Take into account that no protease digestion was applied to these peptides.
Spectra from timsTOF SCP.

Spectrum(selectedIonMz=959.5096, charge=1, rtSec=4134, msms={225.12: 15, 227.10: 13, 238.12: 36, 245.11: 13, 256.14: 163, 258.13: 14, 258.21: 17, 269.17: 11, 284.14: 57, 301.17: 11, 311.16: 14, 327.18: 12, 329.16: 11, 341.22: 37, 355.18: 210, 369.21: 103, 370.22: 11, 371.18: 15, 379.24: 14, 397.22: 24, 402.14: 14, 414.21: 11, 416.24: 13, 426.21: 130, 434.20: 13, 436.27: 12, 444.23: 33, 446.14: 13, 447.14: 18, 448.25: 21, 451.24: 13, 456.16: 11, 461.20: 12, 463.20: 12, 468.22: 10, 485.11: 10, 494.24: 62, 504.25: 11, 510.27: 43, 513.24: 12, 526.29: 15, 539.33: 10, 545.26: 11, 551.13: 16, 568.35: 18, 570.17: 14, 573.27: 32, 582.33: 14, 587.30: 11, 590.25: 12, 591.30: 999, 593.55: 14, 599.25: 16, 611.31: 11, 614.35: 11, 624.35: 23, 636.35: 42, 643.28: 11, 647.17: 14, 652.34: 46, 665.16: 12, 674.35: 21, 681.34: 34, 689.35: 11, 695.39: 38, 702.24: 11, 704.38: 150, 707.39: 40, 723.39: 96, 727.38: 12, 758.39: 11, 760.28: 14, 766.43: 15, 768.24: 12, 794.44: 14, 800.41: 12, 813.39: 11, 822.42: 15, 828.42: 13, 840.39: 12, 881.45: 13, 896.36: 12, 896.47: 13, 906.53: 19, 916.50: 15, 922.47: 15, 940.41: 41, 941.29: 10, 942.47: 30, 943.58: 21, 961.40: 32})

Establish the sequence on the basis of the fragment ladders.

Precursor neutral mass is 958.502 Da (m/z 959.5096, charge state 1+).

y ladder, starting at 19.018 for water plus a proton, read from the C-terminus:
y 494.24: +475.22 = a stretch that the mass alone does not identify
y 591.30: +97.06 = P
y 704.38: +113.08 = L/I
What remains between the final y ion and the whole peptide (MH+)? 255.13 = a stretch that the mass alone does not identify

Series: b; read from: N-terminus; start: a proton (1.007):
b 256.14: +255.13 = a stretch that the mass alone does not identify
b 369.21: +113.07 = L/I
b 652.34: +283.13 = a gap consistent with P + W
b 723.39: +71.05 = A
b 794.44: +71.05 = A
Difference between MH+ less water and the last b ion: 147.06 = F

Across the two ladders, b 652.34 to the complement of y 494.24: 186.06 = W

Putting the steps together: <gap 255.13>LPWAAF. This is not a full sequence. L stands for leucine or isoleucine, which have the same mass.

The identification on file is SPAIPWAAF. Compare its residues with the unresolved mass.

255.13: SPA, 255.122 by calculation
Peptide mass: 958.491 Da (calculated).

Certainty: 0.99
Annotated peaks: 494.24 [y4], 591.30 [y5], 704.38 [y6], 256.14 [b3], 369.21 [b4], 652.34 [b6], 723.39 [b7], 794.44 [b8], 448.25 [b5-H2O], 341.22 [a4], 624.35 [a6], 695.39 [a7], 766.43 [a8], 942.47 [prec-NH3], 258.13 [internal WA], 284.14 [internal PW], 329.16 [internal WAA], 355.18 [internal PWA], 379.24 [internal PAIP], 397.22 [internal IPW], 426.21 [internal PWAA], 636.35 [internal PAIPWA]